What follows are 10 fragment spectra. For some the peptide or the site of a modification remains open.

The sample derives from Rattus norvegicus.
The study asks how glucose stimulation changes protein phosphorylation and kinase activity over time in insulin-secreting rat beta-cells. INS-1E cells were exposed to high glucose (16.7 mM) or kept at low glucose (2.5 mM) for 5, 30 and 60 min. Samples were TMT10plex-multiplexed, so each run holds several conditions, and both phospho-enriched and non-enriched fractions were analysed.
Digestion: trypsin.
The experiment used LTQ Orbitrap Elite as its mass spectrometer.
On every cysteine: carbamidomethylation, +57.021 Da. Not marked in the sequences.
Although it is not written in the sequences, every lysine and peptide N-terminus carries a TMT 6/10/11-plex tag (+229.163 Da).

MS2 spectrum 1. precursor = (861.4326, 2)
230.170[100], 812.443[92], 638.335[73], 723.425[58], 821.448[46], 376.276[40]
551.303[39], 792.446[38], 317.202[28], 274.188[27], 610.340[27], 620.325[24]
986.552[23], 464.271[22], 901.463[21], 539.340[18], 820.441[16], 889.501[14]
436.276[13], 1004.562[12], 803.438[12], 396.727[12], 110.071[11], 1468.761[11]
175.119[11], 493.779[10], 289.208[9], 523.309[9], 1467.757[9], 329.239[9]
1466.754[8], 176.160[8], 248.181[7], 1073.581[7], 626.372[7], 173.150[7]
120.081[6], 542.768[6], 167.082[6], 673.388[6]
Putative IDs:
1. SFSSPPS[Phospho]PSYK: 99%
Peak assignments: 120.08 -> immonium F, 230.17 -> whole tag, 289.21 -> a1+, 317.20 -> b1+, 376.28 -> y1+, 396.73 -> y5-H3PO4++, 436.28 -> a2+, 464.27 -> b2+, 493.78 -> y7-H3PO4++, 523.31 -> a3+, 539.34 -> y2+, 542.77 -> y7++, 551.30 -> b3+, 610.34 -> a4+, 620.33 -> b4-H2O+, 626.37 -> y3+, 638.34 -> b4+, 723.43 -> y4+, 792.45 -> y5-H3PO4+, 812.44 -> precursor-H3PO4++, 889.50 -> y6-H3PO4+, 901.46 -> b7-H3PO4+, 986.55 -> y7-H3PO4+, 1073.58 -> y8-H3PO4+

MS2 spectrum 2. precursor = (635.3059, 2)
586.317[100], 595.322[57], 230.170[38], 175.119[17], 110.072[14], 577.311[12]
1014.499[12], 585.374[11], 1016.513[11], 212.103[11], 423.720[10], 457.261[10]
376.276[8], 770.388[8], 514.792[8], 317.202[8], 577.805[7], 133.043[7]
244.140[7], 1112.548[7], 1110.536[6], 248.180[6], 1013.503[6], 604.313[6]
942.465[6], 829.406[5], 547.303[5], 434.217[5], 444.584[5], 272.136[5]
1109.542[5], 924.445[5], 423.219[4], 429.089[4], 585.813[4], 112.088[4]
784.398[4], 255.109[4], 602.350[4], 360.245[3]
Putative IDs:
1. SASEPS[Phospho]LNR: 95%
Peak assignments: 112.09 -> immonium R-NH3, 175.12 -> y1+, 230.17 -> whole tag, 272.14 -> y2-NH3+, 317.20 -> b1+, 360.25 -> a2+, 457.26 -> b3-H2O+, 586.32 -> precursor-H3PO4++, 604.31 -> b4+, 770.39 -> b6-H3PO4+, 784.40 -> y7-H3PO4+

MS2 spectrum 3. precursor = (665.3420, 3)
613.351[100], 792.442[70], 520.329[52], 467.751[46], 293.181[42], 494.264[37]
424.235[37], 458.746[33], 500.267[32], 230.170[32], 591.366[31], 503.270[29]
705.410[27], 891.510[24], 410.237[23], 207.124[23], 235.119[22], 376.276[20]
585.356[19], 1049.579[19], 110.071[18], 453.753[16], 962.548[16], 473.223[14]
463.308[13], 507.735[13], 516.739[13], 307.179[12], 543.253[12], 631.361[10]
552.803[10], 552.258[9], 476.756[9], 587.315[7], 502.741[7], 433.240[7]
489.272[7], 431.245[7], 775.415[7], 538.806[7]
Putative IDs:
1. SNS[Phospho]LPHSAVSNAGSK: 90%
2. S[Phospho]NSLPHSAVSNAGSK: 10%
The site of the modification is ambiguous.
Peak assignments (top candidate): 110.07 -> immonium H, 207.12 -> int. PH-CO, 230.17 -> whole tag, 235.12 -> int. PH, 376.28 -> y1+, 424.24 -> b6-H3PO4++, 431.25 -> b2+, 463.31 -> y2+, 467.75 -> b7-H3PO4++, 473.22 -> b6++, 500.27 -> b3-H3PO4+, 503.27 -> b8-H3PO4++, 507.74 -> b7-H2O++, 516.74 -> b7++, 520.33 -> y3+, 543.25 -> b8-H2O++, 552.26 -> b8++, 552.80 -> b9-H3PO4++, 591.37 -> y4+, 613.35 -> b4-H3PO4+, 705.41 -> y5+, 775.42 -> y6-NH3+, 792.44 -> y6+, 891.51 -> y7+, 962.55 -> y8+, 1049.58 -> y9+

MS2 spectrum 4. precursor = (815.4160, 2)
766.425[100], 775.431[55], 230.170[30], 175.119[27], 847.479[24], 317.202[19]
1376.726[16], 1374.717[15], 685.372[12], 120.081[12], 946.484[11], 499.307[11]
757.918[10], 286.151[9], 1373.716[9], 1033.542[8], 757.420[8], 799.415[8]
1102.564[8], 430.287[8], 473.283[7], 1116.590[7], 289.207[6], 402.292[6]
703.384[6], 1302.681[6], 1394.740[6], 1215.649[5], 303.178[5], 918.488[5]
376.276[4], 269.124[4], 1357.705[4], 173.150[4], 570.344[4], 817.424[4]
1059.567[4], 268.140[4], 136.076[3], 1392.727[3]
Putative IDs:
1. SLS[Phospho]ADNFIGIQR: 99%
Peak assignments: 120.08 -> immonium F, 175.12 -> y1+, 230.17 -> whole tag, 286.15 -> y2-NH3+, 289.21 -> a1+, 303.18 -> y2+, 317.20 -> b1+, 402.29 -> a2+, 430.29 -> b2+, 473.28 -> y4+, 499.31 -> b3-H3PO4+, 570.34 -> b4-H3PO4+, 685.37 -> b5-H3PO4+, 766.43 -> precursor-H3PO4++, 799.42 -> b6-H3PO4+, 847.48 -> y7+, 946.48 -> b7-H3PO4+, 1033.54 -> y9+, 1059.57 -> b8-H3PO4+, 1102.56 -> y10-H3PO4+, 1116.59 -> b9-H3PO4+, 1215.65 -> y11-H3PO4+

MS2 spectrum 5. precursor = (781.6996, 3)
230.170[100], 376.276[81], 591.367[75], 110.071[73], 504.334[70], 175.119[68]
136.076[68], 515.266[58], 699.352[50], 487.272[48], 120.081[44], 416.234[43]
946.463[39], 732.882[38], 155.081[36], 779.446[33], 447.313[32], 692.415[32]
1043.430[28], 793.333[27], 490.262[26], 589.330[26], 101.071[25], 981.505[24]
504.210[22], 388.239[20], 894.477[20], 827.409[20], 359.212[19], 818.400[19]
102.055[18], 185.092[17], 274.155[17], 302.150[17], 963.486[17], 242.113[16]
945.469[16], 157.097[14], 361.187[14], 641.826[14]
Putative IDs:
1. ESS[Phospho]PTYSPGFSDSTSGAK: 80%
2. ES[Phospho]SPTYSPGFSDSTSGAK: 20%
The site of the modification is ambiguous.
Peak assignments (top candidate): 102.06 -> immonium E, 120.08 -> immonium F, 136.08 -> immonium Y, 155.08 -> int. PG, 157.10 -> int. SP-CO, 185.09 -> int. SP, 230.17 -> whole tag, 242.11 -> int. SPG, 302.15 -> int. PGF, 359.21 -> b1+, 376.28 -> y1+, 447.31 -> y2+, 504.21 -> int. PGFSD, 504.33 -> y3+, 515.27 -> b3-H3PO4+, 591.37 -> y4+, 641.83 -> y11++, 692.42 -> y5+, 779.45 -> y6+, 793.33 -> b5-H2O+, 894.48 -> y7+, 963.49 -> y8-H2O+, 981.51 -> y8+, 1043.43 -> b7-H2O+

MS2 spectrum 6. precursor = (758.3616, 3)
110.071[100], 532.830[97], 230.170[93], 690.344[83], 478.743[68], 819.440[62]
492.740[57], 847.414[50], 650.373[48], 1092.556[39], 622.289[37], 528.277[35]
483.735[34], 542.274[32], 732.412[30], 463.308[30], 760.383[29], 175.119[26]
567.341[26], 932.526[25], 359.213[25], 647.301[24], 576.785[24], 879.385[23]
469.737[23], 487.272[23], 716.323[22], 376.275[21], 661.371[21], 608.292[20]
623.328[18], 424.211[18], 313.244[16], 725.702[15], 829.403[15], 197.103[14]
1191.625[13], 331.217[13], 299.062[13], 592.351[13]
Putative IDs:
1. EYTHSHVCISAS[Phospho]ESK: 98%
Peak assignments: 110.07 -> immonium H, 230.17 -> whole tag, 331.22 -> a1+, 359.21 -> b1+, 376.28 -> y1+, 424.21 -> b5++, 463.31 -> y2+, 483.74 -> b6-H2O++, 492.74 -> b6++, 542.27 -> b7++, 592.35 -> y3+, 622.29 -> b8++, 623.33 -> b3+, 661.37 -> y4-H3PO4+, 725.70 -> precursor-H3PO4+++, 732.41 -> y5-H3PO4+, 760.38 -> b4+, 819.44 -> y6-H3PO4+, 829.40 -> b5-H2O+, 847.41 -> b5+, 932.53 -> y7-H3PO4+, 1092.56 -> y8-H3PO4+, 1191.63 -> y9-H3PO4+

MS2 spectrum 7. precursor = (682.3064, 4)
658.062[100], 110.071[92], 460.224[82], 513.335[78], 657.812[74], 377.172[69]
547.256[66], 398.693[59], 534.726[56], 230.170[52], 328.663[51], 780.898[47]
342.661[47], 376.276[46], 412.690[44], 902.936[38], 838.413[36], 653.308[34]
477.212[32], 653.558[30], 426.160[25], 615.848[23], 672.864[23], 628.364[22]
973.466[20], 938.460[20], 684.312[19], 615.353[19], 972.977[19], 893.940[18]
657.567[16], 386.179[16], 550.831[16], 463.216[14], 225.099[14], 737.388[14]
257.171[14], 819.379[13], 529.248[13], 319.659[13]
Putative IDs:
1. DDSHS[Phospho]AEDSEDEKDDHK: 99%
Peak assignments: 110.07 -> immonium H, 225.10 -> int. SH, 230.17 -> whole tag, 257.17 -> y2++, 342.66 -> b4++, 376.28 -> y1+, 377.17 -> b5-H3PO4++, 412.69 -> b6-H3PO4++, 426.16 -> b5++, 460.22 -> b2+, 477.21 -> b7-H3PO4++, 513.34 -> y2+, 529.25 -> b3-H2O+, 534.73 -> b8-H3PO4++, 547.26 -> b3+, 550.83 -> y5++, 615.35 -> y6++, 628.36 -> y3+, 657.81 -> precursor-H3PO4++++, 658.06 -> precursor-H3PO4++++ isotope, 672.86 -> y7++, 684.31 -> b4+, 737.39 -> y8++, 780.90 -> y9++, 838.41 -> y10++, 902.94 -> y11++, 938.46 -> y12++

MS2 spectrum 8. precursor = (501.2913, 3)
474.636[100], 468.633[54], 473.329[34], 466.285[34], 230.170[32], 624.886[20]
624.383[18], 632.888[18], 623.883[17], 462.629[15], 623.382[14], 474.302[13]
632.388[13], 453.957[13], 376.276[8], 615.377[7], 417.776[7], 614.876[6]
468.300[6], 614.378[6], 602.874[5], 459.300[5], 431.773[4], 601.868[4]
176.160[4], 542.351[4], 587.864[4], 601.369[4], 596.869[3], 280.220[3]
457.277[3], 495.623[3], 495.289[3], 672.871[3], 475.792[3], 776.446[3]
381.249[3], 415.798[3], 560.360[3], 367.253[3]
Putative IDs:
1. KSSTS[Phospho]PK: 65%
2. KSST[Phospho]SPK: 25%
3. KSS[Phospho]TSPK: 5%
The site of the modification is ambiguous.
Peak assignments (top candidate): 230.17 -> whole tag, 376.28 -> y1+, 381.25 -> b3++, 431.77 -> b4++, 466.29 -> b5-H3PO4++, 468.63 -> precursor-H3PO4+++, 473.33 -> y2+, 495.29 -> precursor-H2O+++, 495.62 -> precursor-NH3+++, 542.35 -> y3-H3PO4+

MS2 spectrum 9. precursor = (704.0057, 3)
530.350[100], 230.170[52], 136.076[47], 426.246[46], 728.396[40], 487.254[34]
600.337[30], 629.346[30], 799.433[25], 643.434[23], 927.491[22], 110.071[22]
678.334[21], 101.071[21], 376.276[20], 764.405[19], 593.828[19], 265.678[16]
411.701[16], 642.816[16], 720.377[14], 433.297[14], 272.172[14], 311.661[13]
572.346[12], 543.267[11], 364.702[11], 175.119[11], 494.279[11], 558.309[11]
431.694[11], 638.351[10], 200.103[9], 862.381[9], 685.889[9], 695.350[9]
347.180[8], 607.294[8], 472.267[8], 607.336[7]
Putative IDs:
1. PCIQAQYGTPATS[Phospho]PGPR: 90%
2. PCIQAQYGTPAT[Phospho]SPGPR: 5%
The site of the modification is ambiguous.
Peak assignments (top candidate): 101.07 -> immonium Q, 136.08 -> immonium Y, 175.12 -> y1+, 200.10 -> int. QA, 230.17 -> whole tag, 272.17 -> y2+, 426.25 -> y4+, 431.69 -> y8++, 487.25 -> b2+, 543.27 -> y11-H3PO4++, 572.35 -> a3+, 600.34 -> b3+, 642.82 -> y13-H3PO4++, 728.40 -> b4+, 764.41 -> y8-H3PO4+, 799.43 -> b5+, 862.38 -> y8+, 927.49 -> b6+

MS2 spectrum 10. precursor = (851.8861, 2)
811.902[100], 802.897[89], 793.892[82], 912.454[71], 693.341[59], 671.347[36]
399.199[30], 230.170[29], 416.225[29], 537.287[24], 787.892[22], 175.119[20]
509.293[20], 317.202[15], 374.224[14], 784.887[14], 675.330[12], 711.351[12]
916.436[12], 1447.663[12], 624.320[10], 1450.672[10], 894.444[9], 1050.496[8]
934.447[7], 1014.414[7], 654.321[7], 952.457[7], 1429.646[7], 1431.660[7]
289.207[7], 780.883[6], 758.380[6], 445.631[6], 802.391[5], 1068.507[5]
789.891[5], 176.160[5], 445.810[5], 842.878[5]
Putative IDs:
1. SGYSS[Phospho]PGSPGTPGSR: 99%
Peak assignments: 175.12 -> y1+, 230.17 -> whole tag, 289.21 -> a1+, 317.20 -> b1+, 374.22 -> b2+, 399.20 -> y4-NH3+, 416.23 -> y4+, 509.29 -> a3+, 537.29 -> b3+, 624.32 -> b4+, 654.32 -> y7-NH3+, 671.35 -> y7+, 693.34 -> b5-H3PO4+, 758.38 -> y8+, 802.90 -> precursor-H3PO4++, 842.88 -> precursor-H2O++, 894.44 -> y10-H2O+, 912.45 -> y10+, 934.45 -> b8-H3PO4+, 1014.41 -> b8-H2O+, 1068.51 -> y12-H3PO4+